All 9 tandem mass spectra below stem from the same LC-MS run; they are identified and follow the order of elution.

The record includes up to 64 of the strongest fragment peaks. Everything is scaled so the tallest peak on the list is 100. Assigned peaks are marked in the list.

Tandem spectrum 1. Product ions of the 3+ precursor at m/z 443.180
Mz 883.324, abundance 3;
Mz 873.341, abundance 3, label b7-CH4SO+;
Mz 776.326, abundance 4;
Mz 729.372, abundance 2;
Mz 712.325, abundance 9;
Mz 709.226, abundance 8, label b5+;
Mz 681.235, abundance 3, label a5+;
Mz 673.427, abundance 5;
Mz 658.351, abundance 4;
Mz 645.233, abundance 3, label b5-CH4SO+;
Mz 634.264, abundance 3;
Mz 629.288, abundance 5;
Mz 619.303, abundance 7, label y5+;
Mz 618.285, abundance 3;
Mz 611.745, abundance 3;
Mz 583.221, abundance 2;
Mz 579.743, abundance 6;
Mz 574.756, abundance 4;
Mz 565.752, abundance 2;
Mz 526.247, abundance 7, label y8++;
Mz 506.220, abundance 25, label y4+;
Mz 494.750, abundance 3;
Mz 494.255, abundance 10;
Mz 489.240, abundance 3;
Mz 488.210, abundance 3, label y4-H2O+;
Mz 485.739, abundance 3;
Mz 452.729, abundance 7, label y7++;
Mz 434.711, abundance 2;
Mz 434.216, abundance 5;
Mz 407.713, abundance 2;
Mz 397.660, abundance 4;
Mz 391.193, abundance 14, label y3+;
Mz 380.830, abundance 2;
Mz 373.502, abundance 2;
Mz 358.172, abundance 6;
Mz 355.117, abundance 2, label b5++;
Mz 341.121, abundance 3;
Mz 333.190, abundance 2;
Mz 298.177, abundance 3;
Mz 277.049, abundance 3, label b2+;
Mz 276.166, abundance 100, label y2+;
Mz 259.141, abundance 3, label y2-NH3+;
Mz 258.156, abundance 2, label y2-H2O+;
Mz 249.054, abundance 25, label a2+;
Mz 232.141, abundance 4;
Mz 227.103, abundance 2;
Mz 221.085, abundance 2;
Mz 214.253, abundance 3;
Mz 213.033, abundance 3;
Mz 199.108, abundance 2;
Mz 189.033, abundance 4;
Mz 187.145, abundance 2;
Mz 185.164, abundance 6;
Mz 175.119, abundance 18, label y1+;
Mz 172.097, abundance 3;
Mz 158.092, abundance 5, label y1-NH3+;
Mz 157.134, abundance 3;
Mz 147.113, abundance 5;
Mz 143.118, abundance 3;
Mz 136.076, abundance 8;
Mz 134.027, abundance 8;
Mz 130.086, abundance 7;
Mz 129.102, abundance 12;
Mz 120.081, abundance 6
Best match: DC[+58.0055]M[+15.9949]RELDDTR - 90%

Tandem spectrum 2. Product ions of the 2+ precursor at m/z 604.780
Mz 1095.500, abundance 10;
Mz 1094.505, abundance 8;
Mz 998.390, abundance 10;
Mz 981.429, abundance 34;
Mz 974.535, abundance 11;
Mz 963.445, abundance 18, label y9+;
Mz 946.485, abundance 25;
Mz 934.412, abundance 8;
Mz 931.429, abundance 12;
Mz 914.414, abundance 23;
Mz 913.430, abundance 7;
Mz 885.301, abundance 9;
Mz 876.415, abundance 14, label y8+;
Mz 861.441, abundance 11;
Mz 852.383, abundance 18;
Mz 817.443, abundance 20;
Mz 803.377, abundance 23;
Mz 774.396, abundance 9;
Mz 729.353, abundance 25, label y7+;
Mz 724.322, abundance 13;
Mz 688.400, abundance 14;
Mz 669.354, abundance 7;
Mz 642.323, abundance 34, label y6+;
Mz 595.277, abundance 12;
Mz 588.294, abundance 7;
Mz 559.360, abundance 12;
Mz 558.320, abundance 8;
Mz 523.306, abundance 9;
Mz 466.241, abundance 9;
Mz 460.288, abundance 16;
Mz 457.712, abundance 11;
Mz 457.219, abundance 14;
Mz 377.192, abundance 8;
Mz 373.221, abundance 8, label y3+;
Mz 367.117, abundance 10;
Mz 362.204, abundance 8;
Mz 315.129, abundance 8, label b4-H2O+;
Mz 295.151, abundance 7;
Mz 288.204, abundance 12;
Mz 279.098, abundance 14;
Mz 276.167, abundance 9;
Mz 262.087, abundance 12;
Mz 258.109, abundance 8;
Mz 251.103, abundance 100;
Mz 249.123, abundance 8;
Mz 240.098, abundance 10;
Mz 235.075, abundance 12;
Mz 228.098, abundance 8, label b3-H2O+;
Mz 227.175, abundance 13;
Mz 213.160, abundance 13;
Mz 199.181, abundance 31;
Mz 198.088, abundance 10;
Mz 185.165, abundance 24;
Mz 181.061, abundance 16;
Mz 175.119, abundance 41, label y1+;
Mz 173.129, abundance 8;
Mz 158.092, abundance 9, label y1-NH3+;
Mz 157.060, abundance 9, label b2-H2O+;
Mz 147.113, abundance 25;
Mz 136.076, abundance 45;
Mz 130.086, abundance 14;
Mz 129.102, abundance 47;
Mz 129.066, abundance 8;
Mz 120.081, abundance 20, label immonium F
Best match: SSASFSPGDTPR - 99%
Modifications: none
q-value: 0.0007

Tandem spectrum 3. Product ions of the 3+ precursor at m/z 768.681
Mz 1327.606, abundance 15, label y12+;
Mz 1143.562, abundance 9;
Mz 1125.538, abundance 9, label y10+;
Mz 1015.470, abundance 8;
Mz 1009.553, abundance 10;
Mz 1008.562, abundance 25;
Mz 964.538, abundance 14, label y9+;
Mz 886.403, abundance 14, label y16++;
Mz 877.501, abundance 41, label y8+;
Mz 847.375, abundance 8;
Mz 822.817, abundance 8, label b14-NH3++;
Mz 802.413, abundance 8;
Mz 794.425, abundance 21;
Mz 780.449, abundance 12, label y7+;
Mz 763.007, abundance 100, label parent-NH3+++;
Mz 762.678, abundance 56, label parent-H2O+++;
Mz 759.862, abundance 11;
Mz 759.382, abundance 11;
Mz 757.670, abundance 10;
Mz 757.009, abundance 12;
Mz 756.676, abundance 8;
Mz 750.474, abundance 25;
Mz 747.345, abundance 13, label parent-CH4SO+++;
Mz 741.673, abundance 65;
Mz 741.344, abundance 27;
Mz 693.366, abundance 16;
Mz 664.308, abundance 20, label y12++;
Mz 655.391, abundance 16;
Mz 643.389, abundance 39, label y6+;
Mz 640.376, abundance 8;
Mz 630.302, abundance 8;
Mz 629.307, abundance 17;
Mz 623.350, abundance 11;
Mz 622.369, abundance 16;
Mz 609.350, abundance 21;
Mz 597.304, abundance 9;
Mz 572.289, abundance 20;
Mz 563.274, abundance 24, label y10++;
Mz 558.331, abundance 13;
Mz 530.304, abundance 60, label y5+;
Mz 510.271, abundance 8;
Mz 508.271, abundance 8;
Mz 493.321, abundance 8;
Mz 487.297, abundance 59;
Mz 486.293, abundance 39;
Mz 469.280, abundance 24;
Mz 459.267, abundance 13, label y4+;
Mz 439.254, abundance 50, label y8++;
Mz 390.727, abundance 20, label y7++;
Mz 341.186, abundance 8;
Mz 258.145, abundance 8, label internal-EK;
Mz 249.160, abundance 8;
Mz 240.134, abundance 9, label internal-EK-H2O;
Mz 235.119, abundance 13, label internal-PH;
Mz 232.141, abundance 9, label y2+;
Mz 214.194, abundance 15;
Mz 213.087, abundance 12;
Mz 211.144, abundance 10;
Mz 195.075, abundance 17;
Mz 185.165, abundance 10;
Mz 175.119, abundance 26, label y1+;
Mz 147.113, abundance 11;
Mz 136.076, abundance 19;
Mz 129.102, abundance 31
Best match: QM[+15.9949]EKDETVSDC[+58.0055]SPHIANIGR - 90%

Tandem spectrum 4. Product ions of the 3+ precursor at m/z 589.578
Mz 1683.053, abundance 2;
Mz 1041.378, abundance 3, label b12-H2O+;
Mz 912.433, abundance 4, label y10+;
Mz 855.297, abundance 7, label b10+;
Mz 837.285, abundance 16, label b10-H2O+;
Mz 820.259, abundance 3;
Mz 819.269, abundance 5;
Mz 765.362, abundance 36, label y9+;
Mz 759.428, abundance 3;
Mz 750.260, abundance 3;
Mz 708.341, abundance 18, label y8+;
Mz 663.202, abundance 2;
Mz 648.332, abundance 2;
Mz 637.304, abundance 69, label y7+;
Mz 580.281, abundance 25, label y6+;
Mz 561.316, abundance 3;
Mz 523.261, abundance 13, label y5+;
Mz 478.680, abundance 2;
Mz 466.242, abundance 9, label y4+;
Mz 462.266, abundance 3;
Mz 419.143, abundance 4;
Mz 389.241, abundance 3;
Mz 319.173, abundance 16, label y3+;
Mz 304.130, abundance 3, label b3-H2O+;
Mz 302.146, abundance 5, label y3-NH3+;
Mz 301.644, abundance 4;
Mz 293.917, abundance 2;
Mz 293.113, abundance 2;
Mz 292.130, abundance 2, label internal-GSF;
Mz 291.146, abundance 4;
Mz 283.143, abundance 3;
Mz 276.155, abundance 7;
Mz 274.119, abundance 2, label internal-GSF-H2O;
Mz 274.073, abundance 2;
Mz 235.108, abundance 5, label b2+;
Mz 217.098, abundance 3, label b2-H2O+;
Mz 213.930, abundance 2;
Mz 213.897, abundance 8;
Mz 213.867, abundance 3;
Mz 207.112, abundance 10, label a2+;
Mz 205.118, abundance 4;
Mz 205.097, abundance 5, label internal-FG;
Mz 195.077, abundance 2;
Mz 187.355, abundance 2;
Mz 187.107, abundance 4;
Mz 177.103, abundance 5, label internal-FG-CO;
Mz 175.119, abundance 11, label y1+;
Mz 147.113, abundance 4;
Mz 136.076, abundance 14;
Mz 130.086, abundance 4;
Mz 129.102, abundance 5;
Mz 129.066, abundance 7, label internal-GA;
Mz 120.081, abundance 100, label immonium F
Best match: FSSC[+58.0055]GGGGGSFGAGGGFGSR - 90%

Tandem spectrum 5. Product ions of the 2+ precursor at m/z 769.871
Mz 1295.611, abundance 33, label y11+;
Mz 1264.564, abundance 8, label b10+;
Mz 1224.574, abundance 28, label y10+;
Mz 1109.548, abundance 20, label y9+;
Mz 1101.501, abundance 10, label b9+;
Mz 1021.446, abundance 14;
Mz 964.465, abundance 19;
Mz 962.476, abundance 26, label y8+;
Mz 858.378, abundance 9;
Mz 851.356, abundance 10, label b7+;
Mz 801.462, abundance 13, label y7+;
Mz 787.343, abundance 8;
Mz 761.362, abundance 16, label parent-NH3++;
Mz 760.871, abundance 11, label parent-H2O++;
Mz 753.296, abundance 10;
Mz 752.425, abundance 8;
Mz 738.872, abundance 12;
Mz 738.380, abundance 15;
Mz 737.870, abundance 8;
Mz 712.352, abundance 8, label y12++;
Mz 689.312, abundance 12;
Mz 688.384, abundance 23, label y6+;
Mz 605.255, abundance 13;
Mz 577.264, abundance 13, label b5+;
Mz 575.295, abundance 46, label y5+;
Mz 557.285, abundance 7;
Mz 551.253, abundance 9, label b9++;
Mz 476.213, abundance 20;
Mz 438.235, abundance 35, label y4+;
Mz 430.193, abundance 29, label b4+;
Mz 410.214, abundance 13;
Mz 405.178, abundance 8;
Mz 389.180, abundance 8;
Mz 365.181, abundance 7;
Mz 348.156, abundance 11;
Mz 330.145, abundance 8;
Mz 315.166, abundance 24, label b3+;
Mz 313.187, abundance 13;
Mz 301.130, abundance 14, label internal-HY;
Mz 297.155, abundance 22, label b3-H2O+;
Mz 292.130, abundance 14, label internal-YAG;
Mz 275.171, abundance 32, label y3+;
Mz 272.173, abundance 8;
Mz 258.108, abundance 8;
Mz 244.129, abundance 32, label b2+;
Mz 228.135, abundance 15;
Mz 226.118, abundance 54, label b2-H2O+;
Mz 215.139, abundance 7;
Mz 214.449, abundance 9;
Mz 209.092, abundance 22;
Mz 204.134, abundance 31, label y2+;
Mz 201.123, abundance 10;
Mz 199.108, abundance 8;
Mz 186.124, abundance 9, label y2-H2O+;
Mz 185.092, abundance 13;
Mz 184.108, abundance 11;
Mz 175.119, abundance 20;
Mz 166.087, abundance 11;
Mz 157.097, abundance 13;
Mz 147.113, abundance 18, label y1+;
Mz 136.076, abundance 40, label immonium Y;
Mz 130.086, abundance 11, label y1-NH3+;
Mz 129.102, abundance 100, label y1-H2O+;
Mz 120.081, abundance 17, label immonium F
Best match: DKADFC[+58.0055]IIHYAGK - 90%

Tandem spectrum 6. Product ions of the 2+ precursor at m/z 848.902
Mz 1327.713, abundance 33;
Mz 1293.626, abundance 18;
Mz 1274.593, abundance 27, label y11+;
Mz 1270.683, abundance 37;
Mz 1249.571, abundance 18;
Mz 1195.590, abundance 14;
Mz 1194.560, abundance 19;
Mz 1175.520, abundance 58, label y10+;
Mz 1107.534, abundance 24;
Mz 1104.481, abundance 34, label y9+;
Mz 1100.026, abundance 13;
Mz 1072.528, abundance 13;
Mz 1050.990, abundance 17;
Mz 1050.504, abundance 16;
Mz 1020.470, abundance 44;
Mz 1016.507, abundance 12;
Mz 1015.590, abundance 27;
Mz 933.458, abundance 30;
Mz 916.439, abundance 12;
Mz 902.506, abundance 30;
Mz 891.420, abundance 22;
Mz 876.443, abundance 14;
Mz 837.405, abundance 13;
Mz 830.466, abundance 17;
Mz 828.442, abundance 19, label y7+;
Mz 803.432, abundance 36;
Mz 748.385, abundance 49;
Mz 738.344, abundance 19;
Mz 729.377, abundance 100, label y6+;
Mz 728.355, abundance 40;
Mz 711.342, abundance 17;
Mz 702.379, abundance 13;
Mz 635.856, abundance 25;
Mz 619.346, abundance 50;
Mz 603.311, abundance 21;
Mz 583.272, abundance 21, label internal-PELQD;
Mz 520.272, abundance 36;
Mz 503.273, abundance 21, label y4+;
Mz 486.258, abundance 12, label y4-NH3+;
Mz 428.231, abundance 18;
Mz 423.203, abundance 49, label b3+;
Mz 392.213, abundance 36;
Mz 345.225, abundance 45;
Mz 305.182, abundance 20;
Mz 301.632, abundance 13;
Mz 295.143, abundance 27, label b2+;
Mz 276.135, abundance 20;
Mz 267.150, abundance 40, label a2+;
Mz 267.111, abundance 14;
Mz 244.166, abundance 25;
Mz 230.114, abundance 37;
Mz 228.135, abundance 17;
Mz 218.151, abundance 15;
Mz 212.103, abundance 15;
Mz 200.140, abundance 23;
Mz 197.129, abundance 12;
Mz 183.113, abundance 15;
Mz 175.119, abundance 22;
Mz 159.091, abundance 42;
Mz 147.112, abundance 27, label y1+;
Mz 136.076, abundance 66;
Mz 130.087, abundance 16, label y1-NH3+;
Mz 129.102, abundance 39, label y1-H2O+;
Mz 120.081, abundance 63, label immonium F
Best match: FFQVAC[+58.0055]DVPELQDK - 90%

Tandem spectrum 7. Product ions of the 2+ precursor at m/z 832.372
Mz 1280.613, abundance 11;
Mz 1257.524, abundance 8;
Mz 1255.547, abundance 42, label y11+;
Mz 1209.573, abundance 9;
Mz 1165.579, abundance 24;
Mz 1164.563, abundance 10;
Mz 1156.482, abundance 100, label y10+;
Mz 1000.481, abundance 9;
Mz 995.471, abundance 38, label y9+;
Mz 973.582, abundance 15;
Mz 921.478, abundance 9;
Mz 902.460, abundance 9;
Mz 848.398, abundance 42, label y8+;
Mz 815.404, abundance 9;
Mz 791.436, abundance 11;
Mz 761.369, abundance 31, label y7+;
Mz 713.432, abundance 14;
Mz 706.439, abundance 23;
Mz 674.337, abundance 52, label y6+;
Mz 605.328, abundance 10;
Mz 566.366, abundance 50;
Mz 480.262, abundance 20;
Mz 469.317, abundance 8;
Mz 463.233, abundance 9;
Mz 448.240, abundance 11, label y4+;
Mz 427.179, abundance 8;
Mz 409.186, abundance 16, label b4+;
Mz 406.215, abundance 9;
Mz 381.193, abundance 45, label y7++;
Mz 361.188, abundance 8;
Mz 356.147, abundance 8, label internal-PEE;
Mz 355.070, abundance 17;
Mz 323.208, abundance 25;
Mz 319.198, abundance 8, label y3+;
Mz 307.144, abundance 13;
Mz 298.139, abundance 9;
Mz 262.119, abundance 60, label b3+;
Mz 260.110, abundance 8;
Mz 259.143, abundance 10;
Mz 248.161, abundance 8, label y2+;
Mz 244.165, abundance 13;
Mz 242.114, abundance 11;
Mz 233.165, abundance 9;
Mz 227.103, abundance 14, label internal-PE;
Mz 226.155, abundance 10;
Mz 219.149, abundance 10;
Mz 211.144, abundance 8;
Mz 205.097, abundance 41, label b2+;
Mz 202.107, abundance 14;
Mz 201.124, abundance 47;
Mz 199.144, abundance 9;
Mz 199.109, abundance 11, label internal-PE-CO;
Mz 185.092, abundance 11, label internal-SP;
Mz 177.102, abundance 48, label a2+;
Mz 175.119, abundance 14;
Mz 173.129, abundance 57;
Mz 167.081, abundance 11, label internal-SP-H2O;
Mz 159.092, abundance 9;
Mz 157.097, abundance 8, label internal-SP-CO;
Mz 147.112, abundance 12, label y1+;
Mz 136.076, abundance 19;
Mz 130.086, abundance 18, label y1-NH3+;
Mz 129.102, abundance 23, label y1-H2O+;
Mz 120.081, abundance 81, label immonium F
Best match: GFGFVC[+58.0055]FSSPEEATK - 90%

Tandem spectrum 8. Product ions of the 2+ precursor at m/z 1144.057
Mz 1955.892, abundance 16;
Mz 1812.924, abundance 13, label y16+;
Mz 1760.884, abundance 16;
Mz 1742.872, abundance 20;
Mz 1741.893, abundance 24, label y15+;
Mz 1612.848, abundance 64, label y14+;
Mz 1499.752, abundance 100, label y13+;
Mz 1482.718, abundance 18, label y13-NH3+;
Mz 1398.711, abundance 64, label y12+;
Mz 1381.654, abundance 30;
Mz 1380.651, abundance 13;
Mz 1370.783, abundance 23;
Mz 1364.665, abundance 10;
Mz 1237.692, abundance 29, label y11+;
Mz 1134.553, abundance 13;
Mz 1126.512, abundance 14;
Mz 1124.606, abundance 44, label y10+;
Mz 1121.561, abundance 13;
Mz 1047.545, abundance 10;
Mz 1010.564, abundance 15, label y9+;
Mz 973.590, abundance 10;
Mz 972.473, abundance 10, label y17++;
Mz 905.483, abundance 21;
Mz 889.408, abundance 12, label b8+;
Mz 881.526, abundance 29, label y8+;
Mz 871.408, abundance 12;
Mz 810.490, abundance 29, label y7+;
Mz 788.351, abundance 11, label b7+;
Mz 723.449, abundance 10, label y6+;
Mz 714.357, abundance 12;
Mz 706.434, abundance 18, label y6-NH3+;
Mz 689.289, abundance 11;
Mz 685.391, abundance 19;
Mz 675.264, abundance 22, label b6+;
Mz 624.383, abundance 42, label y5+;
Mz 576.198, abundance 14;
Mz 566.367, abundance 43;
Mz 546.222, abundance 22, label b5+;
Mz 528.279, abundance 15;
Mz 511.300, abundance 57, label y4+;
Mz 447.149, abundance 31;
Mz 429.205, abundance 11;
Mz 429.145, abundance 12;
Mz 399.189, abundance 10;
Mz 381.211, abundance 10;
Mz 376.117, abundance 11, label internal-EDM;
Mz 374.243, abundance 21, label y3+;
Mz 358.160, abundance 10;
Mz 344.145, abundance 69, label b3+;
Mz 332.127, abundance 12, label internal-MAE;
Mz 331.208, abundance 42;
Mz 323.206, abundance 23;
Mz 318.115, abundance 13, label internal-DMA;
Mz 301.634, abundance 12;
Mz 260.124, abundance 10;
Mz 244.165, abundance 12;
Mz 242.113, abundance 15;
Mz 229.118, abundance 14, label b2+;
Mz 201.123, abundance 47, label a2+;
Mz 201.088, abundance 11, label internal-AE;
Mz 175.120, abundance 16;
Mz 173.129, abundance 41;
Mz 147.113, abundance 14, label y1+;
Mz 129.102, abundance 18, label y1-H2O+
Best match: VEDMAELTC[+58.0055]LNEASVLHNLK - 90%

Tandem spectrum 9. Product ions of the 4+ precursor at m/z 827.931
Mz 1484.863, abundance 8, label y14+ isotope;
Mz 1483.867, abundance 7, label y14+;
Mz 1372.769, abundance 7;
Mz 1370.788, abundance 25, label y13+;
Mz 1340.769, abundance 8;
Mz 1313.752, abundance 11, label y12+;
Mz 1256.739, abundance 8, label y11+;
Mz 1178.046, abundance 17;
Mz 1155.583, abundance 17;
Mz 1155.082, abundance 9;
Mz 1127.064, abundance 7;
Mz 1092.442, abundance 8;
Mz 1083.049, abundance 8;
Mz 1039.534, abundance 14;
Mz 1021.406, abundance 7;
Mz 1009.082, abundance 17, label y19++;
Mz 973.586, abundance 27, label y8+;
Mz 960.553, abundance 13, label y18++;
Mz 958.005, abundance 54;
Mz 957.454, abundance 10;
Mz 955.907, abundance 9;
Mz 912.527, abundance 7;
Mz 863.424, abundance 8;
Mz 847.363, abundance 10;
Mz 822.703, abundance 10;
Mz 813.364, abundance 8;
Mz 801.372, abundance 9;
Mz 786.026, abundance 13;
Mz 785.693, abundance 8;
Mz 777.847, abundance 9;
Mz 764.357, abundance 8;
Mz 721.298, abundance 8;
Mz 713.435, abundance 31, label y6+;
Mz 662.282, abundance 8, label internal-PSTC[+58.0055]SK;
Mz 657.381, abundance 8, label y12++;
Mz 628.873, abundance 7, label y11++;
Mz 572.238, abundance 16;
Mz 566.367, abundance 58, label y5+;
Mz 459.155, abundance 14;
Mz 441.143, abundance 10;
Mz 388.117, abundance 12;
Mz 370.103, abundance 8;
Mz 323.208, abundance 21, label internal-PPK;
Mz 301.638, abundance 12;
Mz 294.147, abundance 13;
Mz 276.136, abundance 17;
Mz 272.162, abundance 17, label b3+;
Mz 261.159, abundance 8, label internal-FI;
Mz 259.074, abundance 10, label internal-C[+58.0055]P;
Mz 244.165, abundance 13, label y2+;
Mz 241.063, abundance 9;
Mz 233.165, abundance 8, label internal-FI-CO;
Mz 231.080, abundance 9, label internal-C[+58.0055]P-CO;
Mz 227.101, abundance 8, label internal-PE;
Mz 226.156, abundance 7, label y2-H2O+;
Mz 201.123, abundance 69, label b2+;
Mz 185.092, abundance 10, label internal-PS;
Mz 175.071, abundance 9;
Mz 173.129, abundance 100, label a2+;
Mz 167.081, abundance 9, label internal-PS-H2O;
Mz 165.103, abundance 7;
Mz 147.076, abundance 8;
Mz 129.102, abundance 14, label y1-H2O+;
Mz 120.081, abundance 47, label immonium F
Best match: TVAPSTC[+58.0055]SKPTC[+58.0055]PPPELLGGPSVFIFPPKPK - 90%

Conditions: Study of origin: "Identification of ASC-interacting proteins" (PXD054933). The sample was sourced from Mus musculus. Immunoprecipitation-mass spectrometry with an anti-ASC antibody was used to find proteins that interact with ASC during NLRP3 inflammasome stimulation. Wild-type and Asc knockout mouse bone marrow-derived macrophages were stimulated with LPS and ATP. The knockout IP serves as the background control. Sample details: material: bone marrow-derived macrophages; genotype: Asc knockout; treatment: LPS plus ATP; dose: LPS 500 ng/mL, ATP 5 mM; extract: anti-ASC immunoprecipitation. The digesting enzyme was trypsin. Instrument used: Q Exactive HF. Fragmentation used: HCD.